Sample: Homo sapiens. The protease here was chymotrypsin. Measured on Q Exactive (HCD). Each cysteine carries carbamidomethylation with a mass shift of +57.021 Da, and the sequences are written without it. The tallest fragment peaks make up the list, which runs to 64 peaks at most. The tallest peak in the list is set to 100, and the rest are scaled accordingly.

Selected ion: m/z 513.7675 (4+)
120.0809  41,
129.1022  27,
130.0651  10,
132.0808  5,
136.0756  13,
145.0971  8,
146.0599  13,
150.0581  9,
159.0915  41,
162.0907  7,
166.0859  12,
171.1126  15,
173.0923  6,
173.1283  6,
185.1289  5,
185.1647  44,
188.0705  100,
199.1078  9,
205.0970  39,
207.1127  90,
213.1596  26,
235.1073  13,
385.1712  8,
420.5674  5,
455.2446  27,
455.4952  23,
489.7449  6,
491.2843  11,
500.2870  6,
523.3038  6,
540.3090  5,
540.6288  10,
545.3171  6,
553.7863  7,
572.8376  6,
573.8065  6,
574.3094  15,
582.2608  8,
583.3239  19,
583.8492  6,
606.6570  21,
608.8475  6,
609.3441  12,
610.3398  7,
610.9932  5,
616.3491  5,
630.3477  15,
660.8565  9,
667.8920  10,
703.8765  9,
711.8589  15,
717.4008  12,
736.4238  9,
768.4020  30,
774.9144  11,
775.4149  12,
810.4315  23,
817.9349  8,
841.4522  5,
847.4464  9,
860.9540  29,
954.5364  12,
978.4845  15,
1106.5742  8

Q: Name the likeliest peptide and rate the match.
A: SFPTADLTLKMESARKAW, high

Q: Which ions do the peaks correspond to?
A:
- imm F, 120.08
- imm W, 159.09
- y1, 205.10
- a2, 207.11
- b2, 235.11
- internal-PTAD, 385.17
- y16 4+, 455.24
- y16 4+ M+1, 455.50
- y8 2+, 489.74
- y14 3+, 540.63
- y9 2+, 553.79
- y15 3+, 574.31
- y16 3+, 606.66
- y10 2+, 610.34
- y11 2+, 660.86
- y12 2+, 717.40
- y13 2+, 774.91
- y13 2+ M+1, 775.41
- y14 2+, 810.43
- y7, 847.45
- y15 2+, 860.95
- y8, 978.48
- y9, 1106.57